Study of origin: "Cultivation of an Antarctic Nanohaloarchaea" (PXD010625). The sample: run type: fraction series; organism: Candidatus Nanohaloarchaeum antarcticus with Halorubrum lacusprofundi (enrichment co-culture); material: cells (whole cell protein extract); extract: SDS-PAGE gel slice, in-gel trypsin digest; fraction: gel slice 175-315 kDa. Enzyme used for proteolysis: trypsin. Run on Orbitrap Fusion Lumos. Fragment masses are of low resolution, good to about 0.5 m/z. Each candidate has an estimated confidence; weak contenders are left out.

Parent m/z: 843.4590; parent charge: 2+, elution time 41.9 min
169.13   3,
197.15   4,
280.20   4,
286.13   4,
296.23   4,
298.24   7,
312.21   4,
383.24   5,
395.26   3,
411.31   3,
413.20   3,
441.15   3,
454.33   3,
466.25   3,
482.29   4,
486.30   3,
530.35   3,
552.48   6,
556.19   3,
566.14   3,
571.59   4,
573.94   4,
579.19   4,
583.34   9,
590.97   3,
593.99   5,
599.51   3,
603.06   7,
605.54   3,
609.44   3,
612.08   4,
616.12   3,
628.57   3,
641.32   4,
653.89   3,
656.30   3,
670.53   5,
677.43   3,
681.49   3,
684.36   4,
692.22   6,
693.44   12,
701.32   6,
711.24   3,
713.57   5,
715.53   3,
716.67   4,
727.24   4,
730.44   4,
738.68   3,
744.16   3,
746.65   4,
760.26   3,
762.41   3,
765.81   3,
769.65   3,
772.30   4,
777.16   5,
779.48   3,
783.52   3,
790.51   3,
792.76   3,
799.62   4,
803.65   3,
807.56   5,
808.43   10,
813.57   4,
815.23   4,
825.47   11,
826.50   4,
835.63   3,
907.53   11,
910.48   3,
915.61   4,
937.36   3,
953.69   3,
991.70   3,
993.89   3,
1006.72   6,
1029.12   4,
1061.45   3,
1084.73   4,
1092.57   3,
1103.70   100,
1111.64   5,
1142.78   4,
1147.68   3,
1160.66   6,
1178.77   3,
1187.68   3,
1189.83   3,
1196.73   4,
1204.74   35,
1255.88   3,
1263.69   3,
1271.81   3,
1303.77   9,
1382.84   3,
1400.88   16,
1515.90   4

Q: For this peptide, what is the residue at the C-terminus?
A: Residue: arginine (R).

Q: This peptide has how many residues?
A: Number of residues: 15.

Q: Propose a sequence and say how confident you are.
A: VADPVTPVVDYILER
ID confidence: secure, 99%

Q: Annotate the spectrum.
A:
b4: 383.24
b5: 482.29
y4: 530.35
b6: 583.34
y5: 693.44
b8: 779.48
y6-H2O: 790.51
y6: 808.43
y7: 907.53
y9: 1103.70
y10-NH3: 1187.68
y10: 1204.74
y11: 1303.77
y12: 1400.88
y13: 1515.90

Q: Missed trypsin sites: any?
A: Zero missed sites.